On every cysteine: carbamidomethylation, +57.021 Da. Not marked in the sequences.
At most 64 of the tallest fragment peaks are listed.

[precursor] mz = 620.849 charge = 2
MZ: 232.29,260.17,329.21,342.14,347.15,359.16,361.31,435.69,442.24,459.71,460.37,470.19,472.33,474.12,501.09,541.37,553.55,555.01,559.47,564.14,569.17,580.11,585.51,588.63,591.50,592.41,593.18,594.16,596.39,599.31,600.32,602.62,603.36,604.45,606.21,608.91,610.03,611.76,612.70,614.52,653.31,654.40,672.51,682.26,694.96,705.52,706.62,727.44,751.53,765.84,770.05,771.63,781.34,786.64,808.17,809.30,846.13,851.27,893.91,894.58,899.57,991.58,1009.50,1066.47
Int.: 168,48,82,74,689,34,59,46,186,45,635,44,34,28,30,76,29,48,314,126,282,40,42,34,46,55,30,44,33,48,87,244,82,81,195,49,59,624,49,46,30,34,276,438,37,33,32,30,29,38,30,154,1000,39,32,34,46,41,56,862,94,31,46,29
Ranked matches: {"P(ox)EVQVLVLDGR": "secure"}
Molecular formula: C54H93N15O18
Monoisotopic mass: 1239.6823 Da
Intensity explained: 71%
Marked peaks:
ion	m/z
b7	781.34
b8	894.58
y3	347.15
y4	460.37
p-H2O++	611.76
b6	682.26
y5	559.47
b5	569.17
y6	672.51
a4 or y4-H2O	442.24
y2	232.29
y7	771.63
y8	899.57
y3-H2O	329.21
b3	342.14
b9	1009.50
b4	470.19
b9-H2O	991.58
b10	1066.47

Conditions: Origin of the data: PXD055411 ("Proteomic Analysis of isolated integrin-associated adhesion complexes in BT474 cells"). The sample derives from Homo sapiens. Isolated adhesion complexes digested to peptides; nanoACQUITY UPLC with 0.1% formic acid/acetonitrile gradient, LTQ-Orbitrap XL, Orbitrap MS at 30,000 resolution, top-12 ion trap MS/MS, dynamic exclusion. Experimental condition: strain: BT474; material: isolated integrin-associated adhesion complexes. Fragment masses are of low resolution, good to about 0.5 m/z.